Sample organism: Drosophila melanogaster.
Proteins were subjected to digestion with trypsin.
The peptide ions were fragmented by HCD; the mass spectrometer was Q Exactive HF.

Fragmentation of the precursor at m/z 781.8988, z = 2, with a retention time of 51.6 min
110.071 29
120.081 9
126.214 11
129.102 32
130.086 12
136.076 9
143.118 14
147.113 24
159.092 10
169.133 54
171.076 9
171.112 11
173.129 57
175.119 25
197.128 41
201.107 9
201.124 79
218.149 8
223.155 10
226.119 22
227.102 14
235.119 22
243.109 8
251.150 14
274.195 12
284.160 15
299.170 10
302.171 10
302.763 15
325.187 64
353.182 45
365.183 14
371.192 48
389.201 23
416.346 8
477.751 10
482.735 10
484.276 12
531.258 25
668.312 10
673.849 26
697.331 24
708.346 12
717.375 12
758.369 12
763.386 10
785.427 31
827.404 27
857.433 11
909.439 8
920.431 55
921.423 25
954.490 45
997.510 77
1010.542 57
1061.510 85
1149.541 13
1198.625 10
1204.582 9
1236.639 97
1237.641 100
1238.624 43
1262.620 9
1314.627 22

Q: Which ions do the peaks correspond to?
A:
- y1+ +K, 147.113
- y2+ +A, 218.149
- y3+ +M[Oxidation], 365.183
- y7+, 827.404
- y8++ +H, 482.735
- y9+ +P, 1061.510
- y9++, 531.258
- b2+ +SL, 201.124
- b3+ +T, 302.171
- b4+ +S, 389.201
- b11+, 1198.625
- y1-H2O+, 129.102
- y1-NH3+, 130.086
- y6-H2O+, 708.346
- y9-CH4SO+, 997.510
- b3-H2O+, 284.160
- b4-H2O+, 371.192
- b5-H2O+, 484.276
- a2+, 173.129
- internal PHTDFV, 697.331
- imm. H, 110.071
- imm. F, 120.081

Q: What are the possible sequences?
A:
1. SLTSLPHTDFVM[Oxidation]AK, very high, 99%